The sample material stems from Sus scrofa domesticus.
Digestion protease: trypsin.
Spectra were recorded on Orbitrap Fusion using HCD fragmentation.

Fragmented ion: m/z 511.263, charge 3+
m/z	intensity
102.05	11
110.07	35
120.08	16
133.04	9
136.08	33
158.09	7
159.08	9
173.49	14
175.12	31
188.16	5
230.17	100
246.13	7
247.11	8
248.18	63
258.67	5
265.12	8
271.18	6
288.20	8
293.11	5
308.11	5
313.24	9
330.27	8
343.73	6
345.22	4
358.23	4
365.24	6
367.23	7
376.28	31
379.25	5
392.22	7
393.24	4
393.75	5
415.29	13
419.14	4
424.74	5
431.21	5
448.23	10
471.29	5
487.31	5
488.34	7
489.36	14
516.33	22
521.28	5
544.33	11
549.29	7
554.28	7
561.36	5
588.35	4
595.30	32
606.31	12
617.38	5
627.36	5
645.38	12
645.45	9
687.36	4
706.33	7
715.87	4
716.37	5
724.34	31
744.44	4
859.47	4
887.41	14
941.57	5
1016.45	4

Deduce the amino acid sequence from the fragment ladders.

Neutral mass 1530.767 Da (precursor m/z 511.263, 3+).

In the y series, reading runs from the C-terminus and begins at water plus a proton (19.018):
y1 175.12: +156.10 = R
y2 288.20: +113.08 = L/I
y3 448.23: +160.03 = C(+57.02)
y4 595.30: +147.07 = F
y5 724.34: +129.04 = E
y6 887.41: +163.07 = Y
y7 1016.45: +129.04 = E
Gap from the last y ion to MH+: 515.32 = a gap (residues unknown)

b ladder from the N-terminus, baseline proton = 1.007:
b2 159.08: +158.07 = a gap, perhaps A + S, or G + T
b3 516.33: +357.25 = K(+229.16)
b4 645.38: +129.05 = E

These steps get as far as {158.07}K(tmt)EYEFC(cam)LR, leaving the gaps open. I and L are not distinguished.

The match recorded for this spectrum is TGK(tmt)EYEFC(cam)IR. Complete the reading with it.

The gap of 158.07 is TG, calculated 158.069.
The peptide's calculated mass is 1530.770 Da.

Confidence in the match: 99%
Peak identities:
- 175.12: y1
- 288.20: y2
- 448.23: y3
- 595.30: y4
- 724.34: y5
- 887.41: y6
- 1016.45: y7
- 687.36: y8^2
- 715.87: y9^2
- 159.08: b2
- 516.33: b3
- 258.67: b3^2
- 645.38: b4
- 158.09: y1-17
- 271.18: y2-17
- 431.21: y3-17
- 706.33: y5-18
- 627.36: b4-18
- 488.34: a3
- 617.38: a4
- 544.33: int(GK(tmt)E)
- 102.05: immonium E
- 120.08: immonium F
- 133.04: immonium C(cam)
- 136.08: immonium Y
- 230.17: cleaved tag
- 716.37: y9^2 13C